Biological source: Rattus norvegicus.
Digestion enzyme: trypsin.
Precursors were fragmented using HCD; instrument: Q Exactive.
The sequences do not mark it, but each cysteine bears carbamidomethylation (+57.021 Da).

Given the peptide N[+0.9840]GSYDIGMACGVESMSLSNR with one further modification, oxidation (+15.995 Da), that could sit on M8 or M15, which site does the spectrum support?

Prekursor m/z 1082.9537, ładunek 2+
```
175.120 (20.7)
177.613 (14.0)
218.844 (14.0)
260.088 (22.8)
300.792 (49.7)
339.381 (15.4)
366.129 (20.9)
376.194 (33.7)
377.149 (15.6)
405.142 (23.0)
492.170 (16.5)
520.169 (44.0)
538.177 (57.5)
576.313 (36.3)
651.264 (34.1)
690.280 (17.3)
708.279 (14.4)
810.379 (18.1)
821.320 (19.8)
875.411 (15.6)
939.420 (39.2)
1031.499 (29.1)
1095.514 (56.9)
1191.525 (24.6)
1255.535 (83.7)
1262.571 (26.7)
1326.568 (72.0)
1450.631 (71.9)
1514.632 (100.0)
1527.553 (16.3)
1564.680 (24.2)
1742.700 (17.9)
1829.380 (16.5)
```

Fits M15, not M8: y10 at 1095.514, y11 at 1255.535 and y12 at 1326.568. Site = M15; peptide = N[+0.9840]GSYDIGMACGVESM[+15.9949]SLSNR.

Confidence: almost certain, 99%
Peaks accounted for:
ion	m/z
y14	1514.632
y11	1255.535
y12	1326.568
b5	538.177
y10	1095.514
b5-H2O	520.169
y8	939.420
y5	576.313
b6	651.264
y3	376.194
y12-CH4SO	1262.571
b4-H2O	405.142
b3	260.088
int. SYD	366.129
y1	175.120
b8-H2O	821.320
y7	810.379
b7-H2O	690.280
b7	708.279